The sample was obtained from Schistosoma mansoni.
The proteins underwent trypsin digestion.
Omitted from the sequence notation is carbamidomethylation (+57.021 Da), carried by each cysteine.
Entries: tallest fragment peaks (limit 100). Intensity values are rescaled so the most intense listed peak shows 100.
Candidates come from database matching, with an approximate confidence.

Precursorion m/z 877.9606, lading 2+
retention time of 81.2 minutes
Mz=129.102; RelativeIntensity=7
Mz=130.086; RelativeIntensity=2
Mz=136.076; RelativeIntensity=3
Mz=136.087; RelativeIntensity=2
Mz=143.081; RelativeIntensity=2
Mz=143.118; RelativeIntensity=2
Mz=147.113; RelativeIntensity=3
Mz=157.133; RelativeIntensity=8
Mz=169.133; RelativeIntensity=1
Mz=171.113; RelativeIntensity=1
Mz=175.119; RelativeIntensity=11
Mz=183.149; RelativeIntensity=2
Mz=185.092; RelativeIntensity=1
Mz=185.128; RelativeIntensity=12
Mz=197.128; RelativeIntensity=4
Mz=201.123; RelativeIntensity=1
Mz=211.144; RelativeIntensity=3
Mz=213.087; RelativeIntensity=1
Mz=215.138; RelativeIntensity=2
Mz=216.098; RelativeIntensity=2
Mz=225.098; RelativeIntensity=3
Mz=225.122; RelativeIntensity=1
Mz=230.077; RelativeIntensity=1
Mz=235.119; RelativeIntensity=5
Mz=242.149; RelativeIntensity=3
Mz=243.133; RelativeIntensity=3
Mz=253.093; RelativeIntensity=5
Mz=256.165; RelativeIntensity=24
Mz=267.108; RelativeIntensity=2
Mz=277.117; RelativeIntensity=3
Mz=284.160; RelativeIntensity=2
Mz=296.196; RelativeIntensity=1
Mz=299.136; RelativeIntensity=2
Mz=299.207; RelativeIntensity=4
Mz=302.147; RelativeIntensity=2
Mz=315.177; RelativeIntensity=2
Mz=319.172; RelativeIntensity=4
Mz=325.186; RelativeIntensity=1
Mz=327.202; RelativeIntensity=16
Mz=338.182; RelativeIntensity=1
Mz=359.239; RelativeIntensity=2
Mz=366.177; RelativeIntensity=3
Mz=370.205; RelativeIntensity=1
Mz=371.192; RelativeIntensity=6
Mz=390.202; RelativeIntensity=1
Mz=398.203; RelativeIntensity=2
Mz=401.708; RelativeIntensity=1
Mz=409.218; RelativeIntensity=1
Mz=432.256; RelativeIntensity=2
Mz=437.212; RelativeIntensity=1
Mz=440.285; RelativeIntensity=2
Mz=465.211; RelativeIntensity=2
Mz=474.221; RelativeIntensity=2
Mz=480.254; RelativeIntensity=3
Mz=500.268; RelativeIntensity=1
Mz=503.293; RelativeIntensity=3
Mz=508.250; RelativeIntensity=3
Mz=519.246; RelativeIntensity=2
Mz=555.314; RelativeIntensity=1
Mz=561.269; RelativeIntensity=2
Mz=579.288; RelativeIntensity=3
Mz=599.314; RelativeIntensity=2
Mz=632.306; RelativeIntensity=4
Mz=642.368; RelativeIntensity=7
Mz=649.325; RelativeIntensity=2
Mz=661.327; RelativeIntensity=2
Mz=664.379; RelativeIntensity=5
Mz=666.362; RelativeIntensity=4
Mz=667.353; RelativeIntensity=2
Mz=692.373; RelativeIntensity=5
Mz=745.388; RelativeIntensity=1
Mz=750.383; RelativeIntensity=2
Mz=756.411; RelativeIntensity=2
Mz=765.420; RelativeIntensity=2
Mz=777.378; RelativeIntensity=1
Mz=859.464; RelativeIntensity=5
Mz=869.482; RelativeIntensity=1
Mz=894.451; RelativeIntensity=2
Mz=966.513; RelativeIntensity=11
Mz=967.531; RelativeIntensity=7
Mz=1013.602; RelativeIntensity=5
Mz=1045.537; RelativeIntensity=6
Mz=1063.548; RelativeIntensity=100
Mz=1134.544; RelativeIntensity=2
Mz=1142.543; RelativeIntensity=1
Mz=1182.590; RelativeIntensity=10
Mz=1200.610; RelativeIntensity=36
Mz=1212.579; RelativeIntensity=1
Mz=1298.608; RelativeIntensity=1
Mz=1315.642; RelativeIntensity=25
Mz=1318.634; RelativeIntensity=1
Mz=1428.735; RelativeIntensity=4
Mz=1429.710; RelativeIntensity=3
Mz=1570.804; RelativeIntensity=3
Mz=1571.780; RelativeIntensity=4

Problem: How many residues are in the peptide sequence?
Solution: Number of residues: 17.

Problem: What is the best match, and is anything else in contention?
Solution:
1) AIAAIDHPSNVYAIGSR, high

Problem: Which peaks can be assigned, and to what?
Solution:
* 136.076 = imm. Y
* 143.081 = internal-AA
* 143.118 = internal-IG-CO
* 157.133 = a2
* 171.113 = internal-IG
* 175.119 = y1
* 185.092 = internal-PS
* 185.128 = b2
* 225.098 = internal-DH-CO
* 235.119 = internal-HP
* 242.149 = internal-AIG
* 253.093 = internal-DH
* 256.165 = b3
* 299.136 = internal-PSN
* 299.207 = a4
* 302.147 = y3-NH3
* 319.172 = y3
* 327.202 = b4
* 366.177 = internal-IDH
* 371.192 = internal-AAID
* 398.203 = internal-PSNV
* 432.256 = y4
* 437.212 = internal-AIDH
* 440.285 = b5
* 503.293 = y5
* 555.314 = b6
* 561.269 = internal-PSNVY
* 632.306 = internal-PSNVYA
* 649.325 = y6-NH3
* 664.379 = a7
* 666.362 = y6
* 692.373 = b7
* 750.383 = y14++
* 765.420 = y7
* 1045.537 = y10-H2O
* 1063.548 = y10
* 1182.590 = y11-H2O
* 1200.610 = y11
* 1298.608 = y12-NH3
* 1315.642 = y12
* 1428.735 = y13
* 1570.804 = y15

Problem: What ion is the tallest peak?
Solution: The peak at m/z 1063.548 is the ion y10, which here means the last 10 residues (PSNVYAIGSR), charge 1+.

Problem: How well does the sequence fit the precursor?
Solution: That is an error of -2.6 ppm, since the calculated m/z is 877.9628.

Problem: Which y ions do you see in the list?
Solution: y1, y3, y4, y5, y6, y7, y10, y11, y12, y13, y14 and y15.

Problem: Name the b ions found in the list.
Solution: b2, b3, b4, b5, b6 and b7.